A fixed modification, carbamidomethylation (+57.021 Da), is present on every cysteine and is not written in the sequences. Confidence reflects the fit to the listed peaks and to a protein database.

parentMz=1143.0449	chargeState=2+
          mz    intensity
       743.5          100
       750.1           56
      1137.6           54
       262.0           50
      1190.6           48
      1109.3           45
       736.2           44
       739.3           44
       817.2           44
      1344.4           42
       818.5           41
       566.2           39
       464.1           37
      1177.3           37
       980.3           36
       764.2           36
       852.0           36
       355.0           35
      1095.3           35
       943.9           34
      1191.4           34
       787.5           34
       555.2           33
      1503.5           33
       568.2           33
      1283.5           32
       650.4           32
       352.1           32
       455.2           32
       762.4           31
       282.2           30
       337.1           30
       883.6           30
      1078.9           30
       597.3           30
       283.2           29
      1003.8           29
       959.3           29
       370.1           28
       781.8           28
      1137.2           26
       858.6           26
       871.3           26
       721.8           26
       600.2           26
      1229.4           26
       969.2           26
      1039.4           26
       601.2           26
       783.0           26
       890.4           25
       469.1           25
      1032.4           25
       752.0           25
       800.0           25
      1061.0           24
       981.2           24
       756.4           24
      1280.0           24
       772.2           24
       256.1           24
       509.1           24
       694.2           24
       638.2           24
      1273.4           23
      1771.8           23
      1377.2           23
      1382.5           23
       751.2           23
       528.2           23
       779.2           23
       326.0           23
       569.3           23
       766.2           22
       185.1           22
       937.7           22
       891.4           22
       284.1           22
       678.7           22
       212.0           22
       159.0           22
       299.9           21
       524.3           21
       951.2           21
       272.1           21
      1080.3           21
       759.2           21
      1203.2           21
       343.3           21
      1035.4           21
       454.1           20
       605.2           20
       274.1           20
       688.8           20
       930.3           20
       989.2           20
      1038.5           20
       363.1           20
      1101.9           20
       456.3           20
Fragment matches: y2 +DK at 262.0; y3 +T at 363.1; y6 +ILF at 736.2; y10 at 1190.6; y16(2+) at 943.9; b2 +WP at 284.1; b7 at 817.2; b8 +Y at 980.3; b9 +D at 1095.3; a2 at 256.1; b8 13C at 981.2; y10 13C at 1191.4
Candidates, best first: {"WPDGLM[+15.9949]TYDPQTQILFTDK": "probable, 90%"}
Mods: oxidation on M6; Calculated monoisotopic mass: 2284.0722 Da; Mass error: +1.3 ppm; Share of listed intensity explained: 14%; Source protein: Flavin reductase-like, FMN-binding (Tery_0770, Q117X8); Protein positions: 157-175; Species: Trichodesmium erythraeum; Measured neutral mass: 2284.075 Da

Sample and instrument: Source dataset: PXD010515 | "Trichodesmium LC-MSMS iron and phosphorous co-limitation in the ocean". The sample was sourced from Trichodesmium erythraeum IMS101. The protein sample was treated with trypsin for digestion. Instrument used: Orbitrap Fusion. Fragments were measured at unit resolution, so match them within 0.5 m/z.